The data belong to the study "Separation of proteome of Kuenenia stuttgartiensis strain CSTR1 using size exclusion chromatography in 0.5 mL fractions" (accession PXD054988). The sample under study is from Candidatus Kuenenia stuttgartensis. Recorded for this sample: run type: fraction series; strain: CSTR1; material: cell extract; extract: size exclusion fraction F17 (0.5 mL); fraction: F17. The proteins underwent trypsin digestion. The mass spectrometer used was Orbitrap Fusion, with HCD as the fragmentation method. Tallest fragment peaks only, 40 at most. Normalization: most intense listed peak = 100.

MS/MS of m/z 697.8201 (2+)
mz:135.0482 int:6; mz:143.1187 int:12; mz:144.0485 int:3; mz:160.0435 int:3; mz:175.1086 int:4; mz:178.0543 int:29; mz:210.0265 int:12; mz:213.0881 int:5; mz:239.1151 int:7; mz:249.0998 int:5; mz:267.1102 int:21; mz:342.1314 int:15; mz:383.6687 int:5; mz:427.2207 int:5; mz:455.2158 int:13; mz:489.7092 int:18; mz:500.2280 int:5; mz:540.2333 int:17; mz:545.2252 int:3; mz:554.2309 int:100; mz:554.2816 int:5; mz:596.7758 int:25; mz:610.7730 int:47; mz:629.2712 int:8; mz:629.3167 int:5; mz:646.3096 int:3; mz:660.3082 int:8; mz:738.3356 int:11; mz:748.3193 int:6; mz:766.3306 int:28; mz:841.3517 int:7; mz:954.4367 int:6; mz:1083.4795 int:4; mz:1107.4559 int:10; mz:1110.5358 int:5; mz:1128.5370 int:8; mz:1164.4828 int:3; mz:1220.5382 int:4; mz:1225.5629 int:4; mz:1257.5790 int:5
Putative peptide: HEGFTGHPDEIVG
Match probability: 99%
Modified residues: none
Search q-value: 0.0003
Neutral mass: 1393.626 Da
Peptide ends: one end was not made by the enzyme
Peak labels:
554.2309,b10++
610.7730,b11++
766.3306,b7
267.1102,b2
489.7092,b9++
342.1314,int PDE
455.2158,int PDEI
738.3356,a7
1107.4559,b10
1128.5370,y11
629.2712,b6
660.3082,b12++
239.1151,a2
748.3193,b7-H2O
1110.5358,y11-H2O
383.6687,b7++
1257.5790,y12
249.0998,b2-H2O
213.0881,int PD
629.3167,y6
554.2816,int PDEIV
1220.5382,b11
175.1086,y2
545.2252,b10-H2O++